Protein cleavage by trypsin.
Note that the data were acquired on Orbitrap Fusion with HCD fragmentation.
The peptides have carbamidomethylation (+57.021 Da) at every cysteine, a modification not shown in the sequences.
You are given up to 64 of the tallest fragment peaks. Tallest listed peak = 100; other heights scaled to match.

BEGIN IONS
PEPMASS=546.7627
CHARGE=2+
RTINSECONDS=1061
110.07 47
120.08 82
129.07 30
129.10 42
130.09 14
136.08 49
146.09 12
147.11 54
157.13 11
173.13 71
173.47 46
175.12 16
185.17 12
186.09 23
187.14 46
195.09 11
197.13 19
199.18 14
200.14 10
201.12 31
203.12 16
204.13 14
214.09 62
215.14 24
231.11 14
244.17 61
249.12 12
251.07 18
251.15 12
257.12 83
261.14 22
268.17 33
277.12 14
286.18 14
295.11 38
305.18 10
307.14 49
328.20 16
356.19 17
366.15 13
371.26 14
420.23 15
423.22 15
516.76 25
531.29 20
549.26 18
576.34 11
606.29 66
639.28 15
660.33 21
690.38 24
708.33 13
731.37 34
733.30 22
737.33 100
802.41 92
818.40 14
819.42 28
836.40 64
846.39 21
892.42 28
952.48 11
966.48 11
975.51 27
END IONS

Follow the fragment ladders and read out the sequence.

Given a precursor m/z of 546.7627 and a charge of 2+, the neutral mass equals 1091.511 Da.

y ladder (C-terminus first), start = water + proton (19.018):
y1 147.11: +128.09 = K
y2 307.14: +160.03 = C(+57.02)
y3 420.23: +113.09 = L/I
y? 606.29: +186.06 = a gap, perhaps W, or A + D, or E + G
y? 737.33: +131.04 = M
y? 836.40: +99.07 = V
Mass difference, last y ion to MH+: 256.12 = tentatively Q + Q

For the b series, read from the N-terminus and start from a proton (1.007):
b? 129.07: +128.06 = a gap, perhaps Q, or A + G
b? 257.12: +128.05 = Q
b? 356.19: +99.07 = V

Reading, N- to C-terminus: [128.06]QVM[186.06]LCK (unresolved stretches are given as masses). L is written for L/I.

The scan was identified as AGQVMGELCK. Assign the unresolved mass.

AG weighs 128.059, for the gap of 128.06.
GE weighs 186.064, for the gap of 186.06.
Calculated mass 1091.510 Da; observed 1091.511 Da.

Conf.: firm, 99%
Explained peaks: 129.07 (b2) | 129.10 (y1-H2O) | 130.09 (y1-NH3) | 147.11 (y1) | 257.12 (b3) | 307.14 (y2) | 328.20 (a4) | 356.19 (b4) | 420.23 (y3) | 606.29 (y5) | 737.33 (y6) | 818.40 (y7-H2O) | 836.40 (y7)